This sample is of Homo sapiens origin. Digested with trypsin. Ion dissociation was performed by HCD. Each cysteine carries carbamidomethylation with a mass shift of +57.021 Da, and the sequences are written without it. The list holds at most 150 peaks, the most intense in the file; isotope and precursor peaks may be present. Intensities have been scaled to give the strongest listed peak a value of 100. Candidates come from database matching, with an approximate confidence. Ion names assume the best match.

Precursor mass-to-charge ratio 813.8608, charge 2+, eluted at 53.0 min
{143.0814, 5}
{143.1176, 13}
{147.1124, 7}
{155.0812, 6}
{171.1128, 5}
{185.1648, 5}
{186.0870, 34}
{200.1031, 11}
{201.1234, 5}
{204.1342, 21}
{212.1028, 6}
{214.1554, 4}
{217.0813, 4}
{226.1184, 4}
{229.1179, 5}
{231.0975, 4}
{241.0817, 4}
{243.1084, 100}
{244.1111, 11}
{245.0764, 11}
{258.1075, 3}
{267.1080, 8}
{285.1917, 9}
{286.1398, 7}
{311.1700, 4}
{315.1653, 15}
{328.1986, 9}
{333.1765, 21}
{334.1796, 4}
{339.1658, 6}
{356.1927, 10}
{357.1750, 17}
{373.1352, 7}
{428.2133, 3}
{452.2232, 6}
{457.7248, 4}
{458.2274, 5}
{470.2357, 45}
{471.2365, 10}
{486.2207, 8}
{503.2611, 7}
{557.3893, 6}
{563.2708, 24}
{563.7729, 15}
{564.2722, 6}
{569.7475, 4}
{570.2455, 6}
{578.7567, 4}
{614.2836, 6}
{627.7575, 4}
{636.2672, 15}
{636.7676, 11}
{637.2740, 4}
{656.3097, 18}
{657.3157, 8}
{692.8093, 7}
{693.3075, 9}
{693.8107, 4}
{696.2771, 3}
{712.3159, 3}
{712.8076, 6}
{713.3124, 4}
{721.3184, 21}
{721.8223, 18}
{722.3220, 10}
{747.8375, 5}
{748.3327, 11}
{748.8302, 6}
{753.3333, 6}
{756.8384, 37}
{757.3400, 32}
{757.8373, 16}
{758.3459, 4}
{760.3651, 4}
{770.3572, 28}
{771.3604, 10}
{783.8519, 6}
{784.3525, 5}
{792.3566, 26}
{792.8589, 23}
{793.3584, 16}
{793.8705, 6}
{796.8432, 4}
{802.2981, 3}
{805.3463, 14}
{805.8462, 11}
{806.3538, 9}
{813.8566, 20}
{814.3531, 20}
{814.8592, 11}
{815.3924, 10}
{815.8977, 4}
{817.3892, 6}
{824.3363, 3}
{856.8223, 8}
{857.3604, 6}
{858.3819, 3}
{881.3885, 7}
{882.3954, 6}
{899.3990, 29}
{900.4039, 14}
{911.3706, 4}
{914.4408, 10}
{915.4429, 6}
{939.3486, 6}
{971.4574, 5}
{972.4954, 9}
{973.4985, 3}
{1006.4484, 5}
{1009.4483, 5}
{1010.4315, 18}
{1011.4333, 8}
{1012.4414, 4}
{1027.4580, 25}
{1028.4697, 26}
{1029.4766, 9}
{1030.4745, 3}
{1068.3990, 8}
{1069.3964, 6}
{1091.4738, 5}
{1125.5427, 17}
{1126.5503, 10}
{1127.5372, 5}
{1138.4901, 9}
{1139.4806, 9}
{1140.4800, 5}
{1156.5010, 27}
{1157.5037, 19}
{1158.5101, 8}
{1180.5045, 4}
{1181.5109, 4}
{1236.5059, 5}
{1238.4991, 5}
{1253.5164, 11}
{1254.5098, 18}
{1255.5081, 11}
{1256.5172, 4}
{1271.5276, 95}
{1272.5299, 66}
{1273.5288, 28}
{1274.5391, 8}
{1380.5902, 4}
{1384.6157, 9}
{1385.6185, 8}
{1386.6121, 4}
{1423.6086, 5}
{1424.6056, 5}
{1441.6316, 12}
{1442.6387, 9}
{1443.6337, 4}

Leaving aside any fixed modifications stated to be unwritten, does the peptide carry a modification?
Yes. What should be reported: carbamylation on the N-terminus.

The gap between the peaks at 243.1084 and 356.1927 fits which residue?
The gap is 113.0843, which matches leucine or isoleucine (L/I), residue mass 113.0841.

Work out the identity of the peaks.
143.12 = int. GI-CO, 147.11 = y1, 171.11 = int. GI, 186.09 = b2, 201.12 = int. ID-CO, 204.13 = y2, 217.08 = int. DE-CO, 229.12 = int. ID, 243.11 = b3, 244.11 = b3+i, 245.08 = int. DE, 258.11 = int. EQ, 267.11 = int. HE, 286.14 = int. GID, 315.17 = y3-H2O, 328.20 = a4, 333.18 = y3, 334.18 = y3+i, 356.19 = b4, 357.18 = int. AGID, 373.14 = int. DEQ, 452.22 = y4-H2O, 470.24 = y4, 471.24 = y4+i, 486.22 = int. IDEQ, 569.75 = y9-H2O^2, 570.25 = y9-NH3^2, 578.76 = y9^2, 627.76 = y10-NH3^2, 636.27 = y10^2, 636.77 = y10^2+i, 637.27 = y10^2+2i, 656.31 = y5, 657.32 = y5+i, 692.81 = y11^2, 693.31 = y11^2+i, 693.81 = y11^2+2i, 712.32 = y12-H2O^2, 712.81 = y12-NH3^2, 713.31 = y12-NH3^2+i, 721.32 = y12^2, 721.82 = y12^2+i, 722.32 = y12^2+2i, 747.84 = y13-H2O^2, 748.33 = y13-NH3^2, 748.83 = y13-NH3^2+i, 753.33 = y6-NH3, 756.84 = y13^2, 757.34 = y13^2+i, 757.84 = y13^2+2i, 758.35 = y13^2+3i, 770.36 = y6, 771.36 = y6+i, 805.35 = parent-NH3^2, 805.85 = parent-NH3^2+i, 806.35 = parent-NH3^2+2i, 813.86 = parent^2, 814.35 = parent^2+i, 814.86 = parent^2+2i, 857.36 = b8, 881.39 = y7-H2O, 882.40 = y7-H2O+i, 899.40 = y7, 900.40 = y7+i, 1009.45 = y8-H2O, 1010.43 = y8-NH3, 1011.43 = y8-NH3+i, 1012.44 = y8-NH3+2i, 1027.46 = y8, 1028.47 = y8+i, 1029.48 = y8+2i, 1030.47 = y8+3i, 1138.49 = y9-H2O, 1156.50 = y9, 1157.50 = y9+i, 1158.51 = y9+2i, 1253.52 = y10-H2O, 1254.51 = y10-NH3, 1255.51 = y10-NH3+i, 1256.52 = y10-NH3+2i, 1271.53 = y10, 1272.53 = y10+i, 1273.53 = y10+2i, 1274.54 = y10+3i, 1384.62 = y11, 1385.62 = y11+i, 1386.61 = y11+2i, 1441.63 = y12, 1442.64 = y12+i, 1443.63 = y12+2i

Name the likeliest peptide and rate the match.
(+43.01)-AAGIDEQENWHEGK
Estimated confidence: 0.99

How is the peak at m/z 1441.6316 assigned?
m/z 1441.6316 is assigned as y12, that is, the last 12 residues (GIDEQENWHEGK), charge 1+.

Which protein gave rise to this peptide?
Cytosol aminopeptidase (LAP3, P28838), residues 105 to 118.